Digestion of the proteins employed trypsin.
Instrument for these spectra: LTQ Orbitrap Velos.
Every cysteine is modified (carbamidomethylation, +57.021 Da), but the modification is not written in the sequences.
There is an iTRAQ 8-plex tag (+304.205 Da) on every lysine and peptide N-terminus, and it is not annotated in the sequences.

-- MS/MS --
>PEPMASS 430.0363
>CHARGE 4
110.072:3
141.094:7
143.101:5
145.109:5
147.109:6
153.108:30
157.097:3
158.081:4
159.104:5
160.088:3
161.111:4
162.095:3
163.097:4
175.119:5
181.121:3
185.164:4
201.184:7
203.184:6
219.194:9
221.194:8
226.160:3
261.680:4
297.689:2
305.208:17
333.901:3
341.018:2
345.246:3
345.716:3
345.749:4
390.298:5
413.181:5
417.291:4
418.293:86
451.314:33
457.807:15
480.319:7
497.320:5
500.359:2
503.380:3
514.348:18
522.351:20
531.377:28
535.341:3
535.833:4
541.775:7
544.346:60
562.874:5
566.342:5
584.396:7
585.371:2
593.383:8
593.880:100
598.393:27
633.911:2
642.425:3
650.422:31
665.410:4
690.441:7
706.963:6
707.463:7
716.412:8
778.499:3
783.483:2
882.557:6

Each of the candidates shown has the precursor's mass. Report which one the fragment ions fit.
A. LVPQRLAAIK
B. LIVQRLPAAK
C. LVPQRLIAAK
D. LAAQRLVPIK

B (LIVQRLPAAK). In terms of matched b and y ions, the counts are 5 for A, 17 for B, 10 for C and 5 for D.

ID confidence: 0.99
Fragment ions:
593.88: y_8++
418.29: b_1
544.35: y_7++
451.31: y_1
650.42: y_9++
531.38: b_2
598.39: b_8++
522.35: y_2
514.35: b_6++
457.81: b_5++
593.38: y_3
480.32: y_6++
690.44: y_4
562.87: b_7++
497.32: internal IVQR
390.30: a_1
535.83: y_7-NH3++
261.68: y_2++
226.16: y_1++
503.38: a_2
585.37: y_8-NH3++
633.91: b_9++